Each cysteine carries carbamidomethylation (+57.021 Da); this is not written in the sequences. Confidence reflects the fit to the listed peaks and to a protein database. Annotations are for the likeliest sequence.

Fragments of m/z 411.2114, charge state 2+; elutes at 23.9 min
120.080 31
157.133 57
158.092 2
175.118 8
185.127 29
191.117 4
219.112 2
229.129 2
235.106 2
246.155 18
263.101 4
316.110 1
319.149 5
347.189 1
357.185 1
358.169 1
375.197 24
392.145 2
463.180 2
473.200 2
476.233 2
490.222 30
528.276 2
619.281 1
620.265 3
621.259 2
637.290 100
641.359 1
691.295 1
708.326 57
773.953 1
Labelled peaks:
120.080 Imm-F
157.133 a2
158.092 y1-NH3
175.118 y1
185.127 b2
191.117 AF-CO internal
219.112 AF internal
229.129 y2-NH3
235.106 FD-CO internal
246.155 y2
263.101 FD internal
316.110 DEA internal
319.149 y5++
357.185 y3-H2O
358.169 y3-NH3
375.197 y3
392.145 FDE internal
463.180 AFDE internal
473.200 y4-NH3
490.222 y4
619.281 y5-H2O
620.265 y5-NH3
637.290 y5
691.295 y6-NH3
708.326 y6
Best candidate: LAFDEAR
Probability: 99%
Modified residues: none | Mass error: +0.4 ppm | Explained intensity: 98% | Bond coverage: 6 of 6 | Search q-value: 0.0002 | Protein match: Chondroitin proteoglycan 1 (cpg-1, Q17802) | Species: Caenorhabditis elegans | Neutral mass: 820.408 Da | Order not shown by the fragments: none

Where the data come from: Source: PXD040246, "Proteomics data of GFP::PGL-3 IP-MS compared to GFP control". Species sampled: Caenorhabditis elegans. Sample conditions: material: embryos; treatment: heat stress (26 °C); extract: GFP-Trap immunoprecipitation. The proteins underwent trypsin digestion. Spectra were acquired by HCD fragmentation; the instrument was Orbitrap Exploris 480.